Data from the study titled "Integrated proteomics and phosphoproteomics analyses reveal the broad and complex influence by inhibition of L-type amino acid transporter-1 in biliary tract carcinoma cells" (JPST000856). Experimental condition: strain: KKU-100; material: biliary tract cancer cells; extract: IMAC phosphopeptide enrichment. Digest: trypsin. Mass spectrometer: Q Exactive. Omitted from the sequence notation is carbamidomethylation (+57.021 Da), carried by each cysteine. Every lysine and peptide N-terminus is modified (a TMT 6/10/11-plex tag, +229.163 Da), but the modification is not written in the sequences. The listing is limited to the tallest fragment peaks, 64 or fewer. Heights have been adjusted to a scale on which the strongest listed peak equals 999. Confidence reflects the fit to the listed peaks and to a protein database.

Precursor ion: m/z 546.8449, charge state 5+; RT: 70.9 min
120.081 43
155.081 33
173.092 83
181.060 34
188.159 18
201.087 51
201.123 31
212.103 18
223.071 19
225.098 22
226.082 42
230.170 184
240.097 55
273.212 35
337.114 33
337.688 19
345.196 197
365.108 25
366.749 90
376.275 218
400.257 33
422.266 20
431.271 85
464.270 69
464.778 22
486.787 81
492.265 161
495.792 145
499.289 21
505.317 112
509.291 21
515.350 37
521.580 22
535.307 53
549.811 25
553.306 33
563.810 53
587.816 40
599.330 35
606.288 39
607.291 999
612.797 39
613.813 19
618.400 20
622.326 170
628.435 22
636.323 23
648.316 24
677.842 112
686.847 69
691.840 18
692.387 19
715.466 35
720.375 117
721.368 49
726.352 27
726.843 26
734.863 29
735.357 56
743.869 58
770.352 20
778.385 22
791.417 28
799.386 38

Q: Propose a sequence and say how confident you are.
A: DFDIAEQNES[+79.9663]S[+79.9663]DEESLRK
Probability: 0.99
Could also be: none found

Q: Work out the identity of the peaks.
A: 120.081 imm F, 173.092 int(AE-CO), 201.087 int(AE), 201.123 int(SL), 230.170 cleaved tag, 345.196 b1, 366.749 y4 2+, 376.275 y1, 422.266 y5-H2O 2+, 431.271 y5 2+, 464.270 a2, 486.787 y6-H2O 2+, 492.265 b2, 495.792 y6 2+, 515.350 y2-NH3, 553.306 y7 2+, 587.816 y8-H3PO4 2+, 607.291 b3, 628.435 y3-NH3, 715.466 y4-NH3, 720.375 b4, 791.417 b5

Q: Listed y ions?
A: y1, y4, y5, y6 and y7.